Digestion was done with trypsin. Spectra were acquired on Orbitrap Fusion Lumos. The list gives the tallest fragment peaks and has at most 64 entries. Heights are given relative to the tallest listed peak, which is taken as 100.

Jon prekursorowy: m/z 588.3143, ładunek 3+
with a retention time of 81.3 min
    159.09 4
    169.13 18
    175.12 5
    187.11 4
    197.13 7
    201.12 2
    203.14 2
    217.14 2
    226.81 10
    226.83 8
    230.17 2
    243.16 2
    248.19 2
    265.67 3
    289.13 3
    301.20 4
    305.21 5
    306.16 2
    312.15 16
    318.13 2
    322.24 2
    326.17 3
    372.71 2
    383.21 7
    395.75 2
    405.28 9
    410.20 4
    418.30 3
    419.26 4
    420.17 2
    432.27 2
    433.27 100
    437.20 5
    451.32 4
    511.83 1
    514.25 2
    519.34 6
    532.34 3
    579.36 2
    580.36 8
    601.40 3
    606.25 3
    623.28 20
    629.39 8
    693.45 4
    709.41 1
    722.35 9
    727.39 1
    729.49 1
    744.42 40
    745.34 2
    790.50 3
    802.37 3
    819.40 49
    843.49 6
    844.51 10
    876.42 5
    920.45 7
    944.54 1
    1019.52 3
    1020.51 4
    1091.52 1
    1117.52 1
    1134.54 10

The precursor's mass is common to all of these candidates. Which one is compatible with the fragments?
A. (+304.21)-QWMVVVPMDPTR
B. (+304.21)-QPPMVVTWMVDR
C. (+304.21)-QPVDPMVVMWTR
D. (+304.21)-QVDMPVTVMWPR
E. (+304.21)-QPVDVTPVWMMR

Choice E ((+304.21)-QPVDVTPVWMMR).

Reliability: 0.99
Labelled peaks:
  159.09 W immonium
  169.13 PV-CO internal
  175.12 y1
  197.13 PV internal
  201.12 VT internal
  289.13 y2-NH3
  305.21 tag ion
  306.16 y2
  312.15 PVD internal
  318.13 WM internal
  383.21 PVW internal
  405.28 a1
  410.20 y6^2
  420.17 y3-NH3
  433.27 b1
  437.20 y3
  514.25 PVWM internal
  601.40 a3
  606.25 y4-NH3
  623.28 y4
  629.39 b3
  722.35 y5
  727.39 b4-NH3
  744.42 b4
  802.37 y6-NH3
  819.40 y6
  843.49 b5
  920.45 y7
  944.54 b6
  1019.52 y8
  1117.52 y9-NH3
  1134.54 y9
Another precursor seems to contribute: (+304.21)-ITPLDMPIEK(+304.21) (3+), giving y1 451.32, b2 519.34, y2 580.36, y3 693.45, b4 729.49, y4 790.50, b5 844.51